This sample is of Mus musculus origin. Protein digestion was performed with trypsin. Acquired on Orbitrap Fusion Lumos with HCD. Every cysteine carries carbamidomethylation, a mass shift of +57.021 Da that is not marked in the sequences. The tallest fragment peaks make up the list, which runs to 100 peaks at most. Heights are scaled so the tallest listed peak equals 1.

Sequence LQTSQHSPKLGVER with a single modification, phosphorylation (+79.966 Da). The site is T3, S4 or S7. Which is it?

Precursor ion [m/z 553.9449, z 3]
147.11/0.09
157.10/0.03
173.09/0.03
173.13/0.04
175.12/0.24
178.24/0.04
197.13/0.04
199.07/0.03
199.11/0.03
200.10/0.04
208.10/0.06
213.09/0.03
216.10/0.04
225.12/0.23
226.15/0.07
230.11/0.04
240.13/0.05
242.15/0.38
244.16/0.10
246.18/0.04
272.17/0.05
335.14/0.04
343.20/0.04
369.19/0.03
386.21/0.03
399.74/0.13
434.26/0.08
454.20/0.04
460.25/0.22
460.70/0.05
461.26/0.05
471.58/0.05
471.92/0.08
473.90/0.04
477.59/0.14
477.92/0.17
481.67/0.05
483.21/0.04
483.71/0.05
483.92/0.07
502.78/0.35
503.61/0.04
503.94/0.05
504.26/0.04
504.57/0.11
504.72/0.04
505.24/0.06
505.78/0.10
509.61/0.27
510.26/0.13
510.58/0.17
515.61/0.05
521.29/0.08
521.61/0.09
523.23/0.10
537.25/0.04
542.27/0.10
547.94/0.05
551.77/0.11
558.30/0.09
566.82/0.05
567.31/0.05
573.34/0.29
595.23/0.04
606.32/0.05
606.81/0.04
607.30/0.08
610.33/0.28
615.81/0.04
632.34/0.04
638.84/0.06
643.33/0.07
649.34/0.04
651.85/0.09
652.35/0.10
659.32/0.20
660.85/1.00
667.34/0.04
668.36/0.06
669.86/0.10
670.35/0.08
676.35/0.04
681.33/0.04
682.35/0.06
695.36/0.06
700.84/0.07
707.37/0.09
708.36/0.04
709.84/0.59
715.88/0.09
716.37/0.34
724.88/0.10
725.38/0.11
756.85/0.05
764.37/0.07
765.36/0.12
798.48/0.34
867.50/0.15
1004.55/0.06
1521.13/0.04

The site is S7, and the peptide is written LQTSQHS(ph)PKLGVER. The observation of y(9)++ at 551.77 and y(10)++ at 615.81 is consistent with S7 and inconsistent with S4. ion(s): b(3) at 343.20, y(9)++ at 551.77 and y(11)++ at 659.32 | fits: S7 | does not fit: T3.

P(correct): 99%
Identified fragments: 157.10 (int(GV)), 175.12 (y(1)), 216.10 (int(SQ)), 225.12 (b(2)-NH3), 226.15 (int(PK)), 230.11 (int(QT)), 242.15 (b(2)), 343.20 (b(3)), 386.21 (y(3)-NH3), 399.74 (y(7)++), 434.26 (y(8)-H3PO4++), 454.20 (int(TSQH)), 460.25 (y(4)), 502.78 (y(9)-H3PO4++), 521.29 (p-H3PO4+++), 547.94 (p-H2O+++), 551.77 (y(9)++), 566.82 (y(10)-H3PO4++), 573.34 (y(5)), 606.81 (y(10)-H2O++), 607.30 (y(10)-NH3++), 610.33 (y(11)-H3PO4++), 615.81 (y(10)++), 659.32 (y(11)++), 660.85 (y(12)-H3PO4++), 700.84 (y(12)-H2O++), 709.84 (y(12)++), 724.88 (y(13)-H3PO4++), 725.38 (y(13)-H3PO4++ isotope), 764.37 (b(7)-H3PO4), 765.36 (y(13)-NH3++), 798.48 (y(7)), 867.50 (y(8)-H3PO4), 1004.55 (y(9)-H3PO4)